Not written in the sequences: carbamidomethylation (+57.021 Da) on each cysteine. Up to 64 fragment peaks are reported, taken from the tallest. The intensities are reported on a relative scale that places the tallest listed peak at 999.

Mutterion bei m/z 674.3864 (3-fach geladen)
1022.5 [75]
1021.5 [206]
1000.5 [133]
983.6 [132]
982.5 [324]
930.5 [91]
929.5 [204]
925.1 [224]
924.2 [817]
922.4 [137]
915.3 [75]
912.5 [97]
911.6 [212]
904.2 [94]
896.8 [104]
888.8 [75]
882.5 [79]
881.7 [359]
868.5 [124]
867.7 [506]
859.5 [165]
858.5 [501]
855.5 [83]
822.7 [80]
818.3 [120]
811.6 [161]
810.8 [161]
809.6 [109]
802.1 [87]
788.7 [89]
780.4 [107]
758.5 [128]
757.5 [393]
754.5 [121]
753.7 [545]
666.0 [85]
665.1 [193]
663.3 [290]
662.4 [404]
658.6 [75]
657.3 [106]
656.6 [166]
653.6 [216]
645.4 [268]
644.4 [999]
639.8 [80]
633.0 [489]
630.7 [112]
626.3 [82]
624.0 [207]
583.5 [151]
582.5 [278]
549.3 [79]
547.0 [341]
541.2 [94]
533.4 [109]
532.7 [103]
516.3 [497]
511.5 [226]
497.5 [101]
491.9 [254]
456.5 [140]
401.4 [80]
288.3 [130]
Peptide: LKQEYFLVAATLQDILR
Confidence: 99%
Could also be: none close
Formula: C94H153N23O26
Error: +0.8 ppm
Matched intensity: 60%
Neutral mass: 2020.137 Da
Residues the ladder does not order: L1-Y5, F6-L7
Matched peaks: y2 at 288.3; y3 at 401.4; y4 at 516.3; y5 at 644.4; y6 at 757.5; y7 at 858.5; y8 at 929.5; y9 at 1000.5; b5 at 662.4; b7 at 922.4; b8 at 1021.5; b8++ at 511.5; b9++ at 547.0; b10++ at 582.5; b11++ at 633.0; b13++ at 753.7; b15++ at 867.7; b16++ at 924.2; b11-H2O++ at 624.0; b14-H2O++ at 802.1; b16-H2O++ at 915.3; y5 13C at 645.4; y6 13C at 758.5; y7 13C at 859.5; y8 13C at 930.5; b8 13C at 1022.5

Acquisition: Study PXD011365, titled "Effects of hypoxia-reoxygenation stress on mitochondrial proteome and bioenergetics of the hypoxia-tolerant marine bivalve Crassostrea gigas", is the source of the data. The biological source of the sample is Magallana gigas. The sample: material: gill mitochondria; extract: phosphoprotein-enriched mitochondrial proteins. Digestion protease: trypsin. Fragment tolerance: 0.5 m/z.